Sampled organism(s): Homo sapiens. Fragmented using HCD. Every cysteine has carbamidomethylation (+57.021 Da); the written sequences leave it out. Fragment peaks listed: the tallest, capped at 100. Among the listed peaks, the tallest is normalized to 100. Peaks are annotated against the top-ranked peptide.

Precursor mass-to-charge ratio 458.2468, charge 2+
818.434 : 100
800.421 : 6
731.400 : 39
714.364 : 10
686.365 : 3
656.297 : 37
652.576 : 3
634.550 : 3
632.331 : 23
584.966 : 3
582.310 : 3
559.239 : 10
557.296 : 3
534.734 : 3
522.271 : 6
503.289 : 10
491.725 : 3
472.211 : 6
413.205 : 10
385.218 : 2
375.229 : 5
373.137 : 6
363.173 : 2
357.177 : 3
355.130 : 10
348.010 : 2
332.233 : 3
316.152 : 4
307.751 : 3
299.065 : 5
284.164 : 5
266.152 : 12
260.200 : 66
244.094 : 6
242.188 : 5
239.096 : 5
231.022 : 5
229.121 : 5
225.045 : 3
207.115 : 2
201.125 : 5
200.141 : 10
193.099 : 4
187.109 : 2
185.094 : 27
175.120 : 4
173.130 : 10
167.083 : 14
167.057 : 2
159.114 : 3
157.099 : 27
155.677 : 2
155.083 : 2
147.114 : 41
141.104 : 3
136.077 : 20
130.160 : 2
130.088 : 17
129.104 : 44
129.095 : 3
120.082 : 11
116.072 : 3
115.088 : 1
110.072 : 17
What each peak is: y1 +K = 147.114, y2 +I = 260.200, y3 +D = 375.229, y4 +Q = 503.289, y5 +Q[+0.9840] = 632.331, y6 +V = 731.400, y7 +S = 818.434, b2 +PS = 185.094, b3 +V = 284.164, b4 +Q[+0.9840] = 413.205, b6 +QD = 656.297, y1-H2O = 129.104, y1-NH3 = 130.088, y2-H2O = 242.188, y6-NH3 = 714.364, y7-H2O = 800.421, b2-H2O = 167.083, b3-H2O = 266.152, a2 = 157.099, internal-SV-CO = 159.114, internal-SV = 187.109, internal-VQ[+0.9840]-CO = 201.125, internal-VQ[+0.9840] = 229.121, internal-QD = 244.094, internal-SVQ[+0.9840] = 316.152, internal-Q[+0.9840]QD = 373.137, internal-VQ[+0.9840]QD = 472.211
Peptide: PSVQ[+0.9840]QDIK
Estimated probability: 0.99
Modifications: deamidation on Q4; Calculated mass: 914.4709 Da; Share of listed intensity explained: 75%; From protein: Endoplasmic reticulum chaperone BiP (HSPA5, P11021); Position in protein: 106-113; Taxon: Homo sapiens; Observed mass: 914.479 Da